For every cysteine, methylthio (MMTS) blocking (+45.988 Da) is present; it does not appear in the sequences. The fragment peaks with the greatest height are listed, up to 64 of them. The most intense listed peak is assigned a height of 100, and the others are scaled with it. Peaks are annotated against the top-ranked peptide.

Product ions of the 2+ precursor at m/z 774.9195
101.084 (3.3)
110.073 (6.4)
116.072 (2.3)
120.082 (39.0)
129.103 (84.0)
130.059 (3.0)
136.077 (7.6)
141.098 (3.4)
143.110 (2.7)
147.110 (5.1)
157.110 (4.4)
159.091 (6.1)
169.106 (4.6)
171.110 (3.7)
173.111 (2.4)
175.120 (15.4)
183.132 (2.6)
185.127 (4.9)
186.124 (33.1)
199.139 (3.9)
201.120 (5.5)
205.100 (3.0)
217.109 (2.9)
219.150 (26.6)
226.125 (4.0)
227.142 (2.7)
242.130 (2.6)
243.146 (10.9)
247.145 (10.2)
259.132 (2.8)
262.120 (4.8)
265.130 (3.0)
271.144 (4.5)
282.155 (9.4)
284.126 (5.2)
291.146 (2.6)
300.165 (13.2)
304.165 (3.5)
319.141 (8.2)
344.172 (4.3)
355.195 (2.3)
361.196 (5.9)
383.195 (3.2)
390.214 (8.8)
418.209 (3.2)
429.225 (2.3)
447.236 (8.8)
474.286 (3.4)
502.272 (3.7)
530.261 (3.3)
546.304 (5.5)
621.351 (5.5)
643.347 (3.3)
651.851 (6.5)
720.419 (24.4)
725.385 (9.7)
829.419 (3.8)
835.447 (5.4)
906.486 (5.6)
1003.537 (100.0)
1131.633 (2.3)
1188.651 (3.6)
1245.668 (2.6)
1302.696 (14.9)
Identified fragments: y1 +R (175.120); y2 +W (361.196); y3 +L (474.286); y4 +F (621.351); y5 +V (720.419); y6 +D (835.447); y7 +A (906.486); y8 +P (1003.537); y8(2+) (502.272); y9 +K (1131.633); y11 +GG (1245.668); y12 +G (1302.696); y12(2+) (651.851); y13(2+) +F (725.385); b2 +VF (247.145); b3 +G (304.165); b5 +GG (418.209); b6 +K (546.304); b9 +PAD (829.419); b12 +VFL (1188.651); y2-17 (344.172); a2 (219.150); a5 (390.214); internal-GK (186.124); internal-GGK (243.146); internal-FGG (262.120); internal-PAD (284.126); internal-GGGK (300.165); internal-FGGG (319.141); internal-PADV (383.195); internal-FLW (447.236); internal-PADVF (530.261); internal-PADVFL (643.347); imm. F (120.082); imm. W (159.091)
Proposed peptide: VFGGGKPADVFLWR [very strong, 99%]
Modifications: none
Elemental formula: C75H109N19O17
Calculated monoisotopic mass: 1547.8249 Da
Share of listed intensity explained: 68%
Bond coverage: 12 of 13
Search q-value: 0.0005
Measured neutral mass: 1547.824 Da

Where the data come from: Species of origin: Solanum tuberosum. Recorded for this sample: material: tuber tissue. Digest: trypsin. The mass spectrometer was Q Exactive.